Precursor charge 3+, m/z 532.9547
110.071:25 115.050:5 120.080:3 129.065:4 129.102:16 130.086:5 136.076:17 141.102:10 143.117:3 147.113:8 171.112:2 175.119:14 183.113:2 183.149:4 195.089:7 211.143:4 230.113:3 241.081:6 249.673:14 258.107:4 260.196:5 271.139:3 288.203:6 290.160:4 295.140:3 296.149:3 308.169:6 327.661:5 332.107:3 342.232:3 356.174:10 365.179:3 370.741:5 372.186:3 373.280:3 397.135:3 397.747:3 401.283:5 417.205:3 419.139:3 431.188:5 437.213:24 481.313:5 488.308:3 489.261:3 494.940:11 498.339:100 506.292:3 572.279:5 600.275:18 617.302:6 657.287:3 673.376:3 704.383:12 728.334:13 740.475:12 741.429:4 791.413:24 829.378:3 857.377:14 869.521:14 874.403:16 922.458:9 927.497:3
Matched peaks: {"175.12": "y1", "288.20": "y2", "401.28": "y3", "498.34": "y4", "249.67": "y4++", "740.48": "y5", "370.74": "y5++", "869.52": "y6", "195.09": "b2", "308.17": "b3", "437.21": "b4", "600.28": "b5", "728.33": "b6", "857.38": "b7", "481.31": "y4-NH3", "290.16": "b3-H2O", "572.28": "a5", "829.38": "a7", "143.12": "int. GI-CO", "171.11": "int. GI", "183.15": "int. PL-CO", "211.14": "int. PL", "230.11": "int. QE-CO", "258.11": "int. QE", "372.19": "int. EK[GG]", "110.07": "imm H", "136.08": "imm Y"}
Putative IDs:
1) HGIEYQEK[GG]PLLR: near certain, 99%
Calculated mass: 1595.8420 Da | Precursor mass error: +0.2 ppm | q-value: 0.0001 | Measured neutral mass: 1595.842 Da | Order not shown by the fragments: H1-G2

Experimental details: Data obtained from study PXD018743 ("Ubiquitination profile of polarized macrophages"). Sample: Mus musculus. Digestion enzyme: trypsin. Fragmentation: HCD; instrument: Q Exactive.